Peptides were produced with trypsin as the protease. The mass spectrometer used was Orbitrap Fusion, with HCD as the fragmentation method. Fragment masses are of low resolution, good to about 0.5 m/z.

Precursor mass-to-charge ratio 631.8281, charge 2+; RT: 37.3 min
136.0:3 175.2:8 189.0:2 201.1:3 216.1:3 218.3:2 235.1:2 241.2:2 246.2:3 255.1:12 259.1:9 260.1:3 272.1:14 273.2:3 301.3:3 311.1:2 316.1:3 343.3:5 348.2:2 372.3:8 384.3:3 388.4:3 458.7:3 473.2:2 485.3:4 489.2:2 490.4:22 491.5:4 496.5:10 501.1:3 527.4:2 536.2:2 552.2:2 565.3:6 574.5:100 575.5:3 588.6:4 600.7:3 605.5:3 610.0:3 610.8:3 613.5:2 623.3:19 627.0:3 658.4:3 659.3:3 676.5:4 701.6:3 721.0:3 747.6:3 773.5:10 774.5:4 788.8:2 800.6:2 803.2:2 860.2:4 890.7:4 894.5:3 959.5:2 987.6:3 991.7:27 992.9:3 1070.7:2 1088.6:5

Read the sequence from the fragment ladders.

Precursor at m/z 631.8281 and 2+, hence neutral mass 1261.642 Da.

y ions: C-terminus first, starting mass water plus a proton (19.018):
y1 175.2: +156.2 = R
y ion 490.4: +315.2 = a gap that fits E + W (order open)
y ion 605.5: +115.1 = D
y ion 676.5: +71.0 = A
y ion 747.6: +71.1 = A
y ion 894.5: +146.9 = F
y ion 991.7: +97.2 = P
Last y ion to MH+: 270.9 = a gap that fits D + R (order open)

Beginning at a proton (1.007), read the b ions from the N-terminus:
b2 272.1: +271.1 = a gap that fits D + R (order open)
b ion 658.4: +386.3 = a gap that this step does not resolve
b ion 773.5: +115.1 = D
b ion 987.6: +214.1 = a gap that fits D + V, or L/I + T (order open)
b ion 1088.6: +101.0 = T
Between the last b ion and the whole peptide (MH+ - H2O): 156.0 = R

That gives (271.1 Da)PFAAD(214.1 Da)TR; these steps do not settle the rest.

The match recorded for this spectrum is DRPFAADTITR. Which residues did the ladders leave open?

271.1 = DR (calculated 271.128)
214.1 = TI (calculated 214.132)
Whole peptide: calculated 1261.641 Da, measured 1261.642.

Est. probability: 99%
Labelled peaks: 175.2 [y1], 490.4 [y4], 605.5 [y5], 676.5 [y6], 747.6 [y7], 894.5 [y8], 991.7 [y9], 496.5 [y9^2], 574.5 [y10^2], 272.1 [b2], 658.4 [b6], 773.5 [b7], 987.6 [b9], 1088.6 [b10], 372.3 [y3-NH3], 255.1 [b2-NH3], 1070.7 [b10-H2O], 491.5 [y4 13C], 774.5 [b7 13C]